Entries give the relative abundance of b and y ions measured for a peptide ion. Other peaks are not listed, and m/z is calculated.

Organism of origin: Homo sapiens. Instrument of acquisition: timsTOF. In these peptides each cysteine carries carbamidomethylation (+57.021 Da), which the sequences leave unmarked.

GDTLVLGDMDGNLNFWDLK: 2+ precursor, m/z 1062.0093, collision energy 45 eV
260.197	422	y2
274.103	763	b3
375.224	682	y3
387.187	788	b4
486.256	999	b5
561.303	755	y4
599.340	617	b6
656.361	666	b7
708.372	699	y5
771.388	845	b8
822.414	577	y6
902.429	284	b9
935.499	341	y7
1106.563	609	y9
1221.590	625	y10
1301.604	455	b13
1352.630	430	y11
1524.679	666	y13
1637.763	975	y14

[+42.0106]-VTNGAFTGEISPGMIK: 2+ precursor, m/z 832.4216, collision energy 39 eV
357.177	630	b3
414.198	676	b4
448.259	676	y4
485.235	999	b5
545.312	238	y5
632.304	601	b6
632.344	238	y6
733.352	272	b7
745.428	664	y7
790.373	301	b8
874.470	477	y8
919.416	562	b9
931.492	318	y9
1032.500	284	b10
1032.539	568	y10
1179.608	318	y11
1250.645	238	y12
1307.666	199	y13
1421.709	170	y14

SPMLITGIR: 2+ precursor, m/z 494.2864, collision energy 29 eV
316.133	192	b3
345.224	385	y3
429.217	329	b4
446.272	155	y4
542.301	379	b5
559.356	726	y5
672.440	999	y6
803.481	652	y7

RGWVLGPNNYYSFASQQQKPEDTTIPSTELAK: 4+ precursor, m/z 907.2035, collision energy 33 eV
373.208	405	y7(2+)
429.750	298	y8(2+)
480.274	263	y9(2+)
497.764	289	b9(2+)
499.278	214	b4
579.296	529	b10(2+)
612.362	136	b5
652.833	487	y12(2+)
660.828	178	b11(2+)
669.383	444	b6
701.359	370	y13(2+)
704.344	250	b12(2+)
745.409	999	y7
765.406	224	y14(2+)
813.397	217	b14(2+)
829.436	237	y15(2+)
856.913	334	b15(2+)
858.493	230	y8
893.465	123	y16(2+)
920.942	376	b16(2+)
957.494	503	y17(2+)
959.541	120	y9
984.971	305	b17(2+)
994.522	146	b9
1001.010	230	y18(2+)
1036.529	380	y19(2+)
1049.000	214	b18(2+)
1110.063	318	y20(2+)
1113.048	114	b19(2+)
1153.579	516	y21(2+)
1157.585	107	b10
1235.111	289	y22(2+)
1304.658	289	y12
1320.648	143	b11
1334.133	389	b23(2+)
1373.664	380	y24(2+)
1384.657	256	b24(2+)

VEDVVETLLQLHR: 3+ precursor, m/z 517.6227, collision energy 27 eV
229.118	812	b2
312.178	289	y2
344.145	921	b3
425.262	445	y3
443.214	421	b4
542.282	734	b5
553.320	601	y4
554.827	476	y9(2+)
604.362	796	y10(2+)
661.875	632	y11(2+)
666.405	819	y5
726.396	999	y12(2+)
779.489	406	y6
880.536	796	y7
998.540	343	b9
1009.579	648	y8
1108.647	429	y9

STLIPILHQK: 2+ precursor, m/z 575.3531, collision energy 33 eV
275.171	167	y2
302.171	210	b3
412.230	249	y3
415.255	162	b4
525.314	63	y4
638.398	253	y5
735.451	999	y6
848.535	88	y7
875.535	69	b8
961.619	103	y8